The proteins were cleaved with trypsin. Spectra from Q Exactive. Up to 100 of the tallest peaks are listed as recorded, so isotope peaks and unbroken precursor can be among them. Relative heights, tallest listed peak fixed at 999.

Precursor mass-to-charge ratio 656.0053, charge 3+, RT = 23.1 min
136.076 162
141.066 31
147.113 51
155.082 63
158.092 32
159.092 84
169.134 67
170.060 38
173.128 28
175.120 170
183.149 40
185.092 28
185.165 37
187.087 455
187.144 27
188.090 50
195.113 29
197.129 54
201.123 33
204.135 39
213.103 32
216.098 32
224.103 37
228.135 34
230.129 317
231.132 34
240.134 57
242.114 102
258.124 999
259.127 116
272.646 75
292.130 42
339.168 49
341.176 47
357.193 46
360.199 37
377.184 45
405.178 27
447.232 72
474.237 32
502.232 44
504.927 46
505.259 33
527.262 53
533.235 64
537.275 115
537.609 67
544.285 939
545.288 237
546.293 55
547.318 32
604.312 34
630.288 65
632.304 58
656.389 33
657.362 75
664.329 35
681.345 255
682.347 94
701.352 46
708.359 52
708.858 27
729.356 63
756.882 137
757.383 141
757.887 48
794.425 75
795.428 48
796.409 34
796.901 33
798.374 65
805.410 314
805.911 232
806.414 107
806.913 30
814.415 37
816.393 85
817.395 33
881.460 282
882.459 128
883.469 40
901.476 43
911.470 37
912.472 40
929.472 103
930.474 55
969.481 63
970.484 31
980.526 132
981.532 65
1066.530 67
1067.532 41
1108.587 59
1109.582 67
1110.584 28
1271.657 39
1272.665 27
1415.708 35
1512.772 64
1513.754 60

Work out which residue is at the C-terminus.
That is arginine (R).

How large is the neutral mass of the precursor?
Neutral mass = 3 × (m/z − 1.00728) = 1964.994 Da.

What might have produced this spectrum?
AWVPPGSYQVSIHPSGQR [secure]

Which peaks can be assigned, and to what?
258.124: b2
544.285: y5
230.129: a2
805.410: y15^2+
881.460: y8
681.345: y6
545.288: y5 M+1
805.911: y15^2+ M+1
175.120: y1
136.076: immonium Y
757.383: y14^2+ M+1
756.882: y14^2+
980.526: y9
882.459: y8 M+1
259.127: b2 M+1
537.275: y15^3+
806.414: y15^2+ M+2
242.114: internal PGS
682.347: y6 M+1
159.092: immonium W
272.646: y5^2+
794.425: y7
447.232: y4
169.134: internal VP-28
537.609: y15^3+ M+1
1109.582: y10 M+1
630.288: internal PPGSYQ
981.532: y9 M+1
533.235: internal PGSYQ
1512.772: y14
155.082: internal PG
1108.587: y10
632.304: internal PGSYQV
546.293: y5 M+2
197.129: internal VP
527.262: y5-17
708.359: y13^2+
339.168: internal PPGS
757.887: y14^2+ M+2
795.428: y7 M+1
341.176: y6^2+
357.193: b3
502.232: internal PPGSY
292.130: internal YQ
883.469: y8 M+2
1271.657: y11
360.199: y3
224.103: internal PGS-18
1415.708: y13
231.132: a2 M+1
228.135: internal QV
796.409: y15-18^2+
796.901: y15-17^2+
201.123: internal SI
158.092: y1-17
806.913: y15^2+ M+3
195.113: internal PP
173.128: internal SI-28
1110.584: y10 M+2
185.092: internal PS
1272.665: y11 M+1
708.858: y13^2+ M+1
405.178: internal PGSY